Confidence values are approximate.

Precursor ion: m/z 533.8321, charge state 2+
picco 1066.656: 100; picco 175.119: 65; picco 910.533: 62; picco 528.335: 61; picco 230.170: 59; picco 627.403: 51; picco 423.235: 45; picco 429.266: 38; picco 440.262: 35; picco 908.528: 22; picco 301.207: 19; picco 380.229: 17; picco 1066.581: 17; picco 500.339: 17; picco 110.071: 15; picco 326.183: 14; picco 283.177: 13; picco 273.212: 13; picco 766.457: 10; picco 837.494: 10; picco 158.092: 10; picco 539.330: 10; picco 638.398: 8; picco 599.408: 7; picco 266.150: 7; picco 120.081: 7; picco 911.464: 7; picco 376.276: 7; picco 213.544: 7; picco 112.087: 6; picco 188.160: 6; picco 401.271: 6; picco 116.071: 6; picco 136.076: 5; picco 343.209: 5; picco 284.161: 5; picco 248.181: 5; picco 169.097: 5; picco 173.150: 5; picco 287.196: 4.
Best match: [TMT6plex]-AQVVPPAR (almost certain, 99%)
Elemental formula: C45[13C]4H84N13[15N]O12 | Calculated monoisotopic mass: 1065.6498 Da | Precursor error: -0.1 ppm | Bond coverage: 6 of 7 | Protein: Conserved oligomeric Golgi complex subunit 1 (COG1, Q8WTW3) | Location: 934-941 | Taxon: Homo sapiens | Order not fixed by the main ion series: P6-A7
Fragment ions:
m/z 175.119: y1+
m/z 343.209: y3+
m/z 440.262: y4+
m/z 539.330: y5+
m/z 638.398: y6+
m/z 766.457: y7+
m/z 301.207: b1+
m/z 429.266: b2+
m/z 528.335: b3+
m/z 627.403: b4+
m/z 158.092: y1-NH3+
m/z 326.183: y3-NH3+
m/z 423.235: y4-NH3+
m/z 273.212: a1+
m/z 401.271: a2+
m/z 500.339: a3+
m/z 599.408: a4+
m/z 1066.656: precursor+
m/z 169.097: internal PA
m/z 266.150: internal PPA
m/z 112.087: Imm-R-NH3
m/z 230.170: whole tag

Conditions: The sample originates from Homo sapiens. Conditions of this sample: material: esophageal biopsy; multiplexed: Barrett's esophagus, paired adjacent normal and non-Barrett's control biopsies. enzyme=trypsin. MS instrument: Q Exactive HF-X. Fragments with a clear isotope pattern were recalculated as singly charged ions.